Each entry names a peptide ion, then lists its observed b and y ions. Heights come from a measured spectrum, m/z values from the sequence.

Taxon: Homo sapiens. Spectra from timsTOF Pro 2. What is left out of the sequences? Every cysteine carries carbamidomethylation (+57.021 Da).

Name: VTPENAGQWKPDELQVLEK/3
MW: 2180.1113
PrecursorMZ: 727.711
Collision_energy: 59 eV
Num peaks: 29
201.123 27 b(2)
276.155 40 y(2)
298.176 40 b(3)
389.239 69 y(3)
427.219 34 b(4)
488.308 38 y(4)
535.790 31 y(9) 2+
556.280 25 b(10) 2+
616.366 26 y(5)
662.320 17 b(12) 2+
669.320 24 b(7)
692.877 27 y(11) 2+
729.451 18 y(6)
783.383 21 b(14) 2+
785.417 22 y(13) 2+
797.379 32 b(8)
820.936 18 y(14) 2+
858.493 19 y(7)
877.957 58 y(15) 2+
942.479 19 y(16) 2+
973.520 22 y(8)
991.005 27 y(17) 2+
1041.529 28 y(18) 2+
1070.573 100 y(9)
1198.668 20 y(10)
1323.633 4 b(12)
1384.747 19 y(11)
1512.806 18 y(12)
1569.827 4 y(13)

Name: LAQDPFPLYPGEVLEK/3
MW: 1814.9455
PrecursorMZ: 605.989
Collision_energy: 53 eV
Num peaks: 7
386.216 59 y(7) 2+
525.267 100 b(5)
672.335 70 b(6)
674.372 13 y(6)
769.388 81 b(7)
771.425 61 y(7)
1144.625 58 y(10)

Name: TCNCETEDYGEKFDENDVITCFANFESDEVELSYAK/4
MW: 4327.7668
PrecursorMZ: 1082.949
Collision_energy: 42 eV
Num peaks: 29
147.113 100 y(1)
218.150 30 y(2)
376.129 32 b(3)
381.213 18 y(3)
468.245 32 y(4)
536.159 22 b(4)
581.329 23 y(5)
635.296 18 y(11) 2+
665.202 10 b(5)
710.372 43 y(6)
809.440 26 y(7)
875.322 24 b(14) 2+
895.292 17 b(7)
938.483 5 y(8)
1010.319 16 b(8)
1053.510 34 y(9)
1054.378 28 b(17) 2+
1103.912 14 b(18) 2+
1140.542 10 y(10)
1173.382 29 b(9)
1230.404 5 b(10)
1269.584 18 y(11)
1290.576 17 y(22) 2+
1359.446 27 b(11)
1416.653 20 y(12)
1530.696 5 y(13)
1601.733 12 y(14)
1638.639 13 b(27) 2+
1749.637 13 b(14)

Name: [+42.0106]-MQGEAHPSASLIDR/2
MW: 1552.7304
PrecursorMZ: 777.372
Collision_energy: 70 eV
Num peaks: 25
175.119 15 y(1)
290.146 22 y(2)
302.117 62 b(2)
359.138 47 b(3)
403.230 18 y(3)
488.181 20 b(4)
516.314 8 y(4)
559.218 26 b(5)
603.346 27 y(5)
674.383 13 y(6)
696.277 23 b(6)
761.415 21 y(7)
793.330 5 b(7)
858.468 100 y(8)
880.362 4 b(8)
951.399 9 b(9)
995.527 24 y(9)
1038.431 6 b(10)
1066.564 18 y(10)
1151.515 1 b(11)
1195.607 8 y(11)
1252.628 15 y(12)
1264.599 5 b(12)
1379.626 5 b(13)
1380.687 7 y(13)

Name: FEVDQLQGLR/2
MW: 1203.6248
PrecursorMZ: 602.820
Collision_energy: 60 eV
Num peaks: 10
175.119 86 y(1)
277.118 45 b(2)
345.224 46 y(3)
473.283 53 y(4)
491.214 46 b(4)
586.367 30 y(5)
714.426 26 y(6)
829.453 7 y(7)
928.521 100 y(8)
1057.564 52 y(9)

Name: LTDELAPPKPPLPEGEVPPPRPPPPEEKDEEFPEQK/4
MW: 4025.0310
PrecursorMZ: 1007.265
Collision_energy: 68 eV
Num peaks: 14
330.166 92 b(3)
459.209 86 b(4)
483.269 38 b(9) 2+
501.267 89 y(4)
636.864 78 b(12) 2+
643.330 58 b(6)
648.335 42 y(5)
704.317 89 y(11) 2+
740.383 89 b(7)
892.477 100 b(17) 2+
989.530 69 b(19) 2+
1021.447 62 y(8)
1025.000 49 y(17) 2+
1122.053 76 y(19) 2+

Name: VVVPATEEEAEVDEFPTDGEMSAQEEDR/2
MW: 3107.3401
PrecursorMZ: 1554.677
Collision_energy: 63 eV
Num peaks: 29
175.119 56 y(1)
199.144 43 b(2)
290.146 86 y(2)
298.213 40 b(3)
395.265 47 b(4)
419.188 32 y(3)
466.302 34 b(5)
548.231 56 y(4)
676.290 52 y(5)
696.393 19 b(7)
747.327 39 y(6)
825.435 20 b(8)
834.359 56 y(7)
954.478 19 b(9)
965.399 35 y(8)
1025.515 32 b(10)
1094.442 32 y(9)
1151.463 27 y(10)
1154.558 23 b(11)
1253.626 38 b(12)
1266.490 19 y(11)
1367.538 35 y(12)
1368.653 20 b(13)
1464.591 100 y(13)
1497.696 9 b(14)
1611.659 74 y(14)
1740.702 66 y(15)
1855.729 27 y(16)
1954.797 73 y(17)

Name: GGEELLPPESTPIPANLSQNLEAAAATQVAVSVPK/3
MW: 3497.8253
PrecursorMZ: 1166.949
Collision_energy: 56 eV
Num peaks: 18
115.050 100 b(2)
147.113 82 y(1)
244.166 75 y(2)
373.135 48 b(4)
430.266 62 y(4)
486.219 98 b(5)
500.295 53 y(10) 2+
599.304 81 b(6)
696.356 65 b(7)
928.546 45 y(9)
999.583 56 y(10)
1009.484 37 b(10)
1070.620 46 y(11)
1110.531 34 b(11)
1141.658 22 y(12)
1212.695 59 y(13)
1568.864 30 y(16)
1897.039 34 y(19)